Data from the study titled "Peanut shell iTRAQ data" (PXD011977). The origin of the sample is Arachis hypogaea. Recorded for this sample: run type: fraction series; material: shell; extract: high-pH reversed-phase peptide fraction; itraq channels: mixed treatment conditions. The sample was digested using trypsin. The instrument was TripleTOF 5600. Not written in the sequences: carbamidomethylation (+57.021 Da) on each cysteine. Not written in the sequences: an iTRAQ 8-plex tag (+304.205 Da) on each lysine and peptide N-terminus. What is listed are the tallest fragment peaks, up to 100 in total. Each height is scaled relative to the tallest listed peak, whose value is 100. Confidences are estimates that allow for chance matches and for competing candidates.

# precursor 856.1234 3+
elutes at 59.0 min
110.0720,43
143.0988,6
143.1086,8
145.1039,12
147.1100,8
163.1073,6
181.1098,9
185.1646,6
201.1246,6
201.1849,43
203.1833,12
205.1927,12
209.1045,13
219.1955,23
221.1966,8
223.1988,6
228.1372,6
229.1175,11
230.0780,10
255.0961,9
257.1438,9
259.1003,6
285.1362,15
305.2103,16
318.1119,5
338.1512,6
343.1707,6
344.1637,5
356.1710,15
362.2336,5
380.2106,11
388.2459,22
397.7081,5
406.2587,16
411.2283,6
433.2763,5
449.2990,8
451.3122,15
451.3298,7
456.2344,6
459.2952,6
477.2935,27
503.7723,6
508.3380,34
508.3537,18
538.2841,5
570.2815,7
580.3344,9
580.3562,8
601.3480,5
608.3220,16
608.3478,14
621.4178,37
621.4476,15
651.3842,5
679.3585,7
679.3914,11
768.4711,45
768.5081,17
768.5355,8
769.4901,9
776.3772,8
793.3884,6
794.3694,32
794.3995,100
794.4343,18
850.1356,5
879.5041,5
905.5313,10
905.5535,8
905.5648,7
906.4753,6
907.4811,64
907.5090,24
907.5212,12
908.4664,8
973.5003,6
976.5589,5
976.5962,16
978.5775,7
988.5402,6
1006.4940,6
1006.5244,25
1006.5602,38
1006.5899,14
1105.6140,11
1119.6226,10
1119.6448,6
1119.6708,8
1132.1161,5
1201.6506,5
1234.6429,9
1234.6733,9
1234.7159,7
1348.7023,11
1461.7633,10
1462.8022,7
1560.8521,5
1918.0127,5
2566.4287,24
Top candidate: TAMADLVLDNLEAHFLGK, probability 0.99
Formula: C101[13C]14H188N28[15N]2O33S
Intensity explained: 52%
Cleavages seen: 17 of 17
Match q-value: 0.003
Neutral mass: 2565.348 Da
Order not fixed by the main ion series: none
Peak labels: 110.0720 [immonium H]; 181.1098 [internal-AH-CO]; 201.1246 [internal-DL-CO]; 209.1045 [internal-AH]; 228.1372 [internal-NL]; 229.1175 [internal-DL]; 230.0780 [internal-DN]; 257.1438 [internal-HF-CO]; 285.1362 [internal-HF]; 305.2103 [cleaved tag]; 318.1119 [internal-MAD]; 356.1710 [internal-AHF]; 406.2587 [b1]; 449.2990 [a2]; 451.3122 [y1]; 459.2952 [b2-H2O]; 477.2935 [b2]; 508.3380 [y2]; 580.3344 [a3]; 601.3480 [y8-NH3++]; 608.3478 [b3]; 621.4178 [y3]; 651.3842 [a4]; 679.3914 [b4]; 768.5081 [y4]; 776.3772 [b5-H2O]; 794.3995 [b5]; 850.1356 [prec-H2O+++]; 905.5535 [y5]; 907.4811 [b6]; 973.5003 [b15++]; 976.5962 [y6]; 988.5402 [b7-H2O]; 1006.5602 [b7]; 1105.6140 [y7]; 1119.6448 [b8]; 1201.6506 [y8-NH3]; 1234.6733 [b9]; 1348.7023 [b10]; 1461.7633 [b11]; 1560.8521 [y11]; 2566.4287 [prec]